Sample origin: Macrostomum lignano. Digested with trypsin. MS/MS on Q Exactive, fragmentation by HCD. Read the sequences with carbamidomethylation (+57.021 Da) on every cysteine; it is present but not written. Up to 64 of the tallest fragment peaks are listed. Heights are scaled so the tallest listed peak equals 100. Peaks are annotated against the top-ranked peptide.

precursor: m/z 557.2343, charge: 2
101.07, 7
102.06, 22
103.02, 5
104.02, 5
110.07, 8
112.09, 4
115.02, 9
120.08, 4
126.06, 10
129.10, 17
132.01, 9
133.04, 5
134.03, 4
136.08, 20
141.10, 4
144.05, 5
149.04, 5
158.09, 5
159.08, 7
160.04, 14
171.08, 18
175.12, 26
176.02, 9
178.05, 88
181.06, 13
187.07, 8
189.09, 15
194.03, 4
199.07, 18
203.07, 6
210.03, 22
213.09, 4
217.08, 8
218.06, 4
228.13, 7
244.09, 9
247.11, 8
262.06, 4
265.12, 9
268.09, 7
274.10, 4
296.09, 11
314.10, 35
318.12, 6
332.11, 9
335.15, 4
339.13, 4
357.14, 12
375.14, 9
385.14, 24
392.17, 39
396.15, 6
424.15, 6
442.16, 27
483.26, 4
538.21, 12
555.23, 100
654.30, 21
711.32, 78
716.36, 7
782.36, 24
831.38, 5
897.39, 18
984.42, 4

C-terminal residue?
Arginine (R).

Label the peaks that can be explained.
m/z 102.06: a1
m/z 112.09: immonium R-NH3
m/z 133.04: immonium C(cam)
m/z 136.08: immonium Y
m/z 158.09: y1-NH3
m/z 159.08: internal DA-CO
m/z 175.12: y1
m/z 187.07: internal DA
m/z 189.09: a2
m/z 199.07: b2-H2O
m/z 203.07: internal SD
m/z 217.08: b2
m/z 218.06: internal GC
m/z 228.13: internal AGV
m/z 244.09: internal DAG
m/z 274.10: internal SDA
m/z 314.10: b3-H2O
m/z 318.12: y2-NH3
m/z 332.11: b3
m/z 335.15: y2
m/z 375.14: y3-NH3
m/z 385.14: b4-H2O
m/z 392.17: y3
m/z 442.16: b5-H2O
m/z 538.21: y4-NH3
m/z 555.23: y4
m/z 654.30: y5
m/z 711.32: y6
m/z 782.36: y7
m/z 897.39: y8
m/z 984.42: y9

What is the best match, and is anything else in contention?
ESDAGVYGCR [almost certain, 99%]

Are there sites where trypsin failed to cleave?
No site was missed.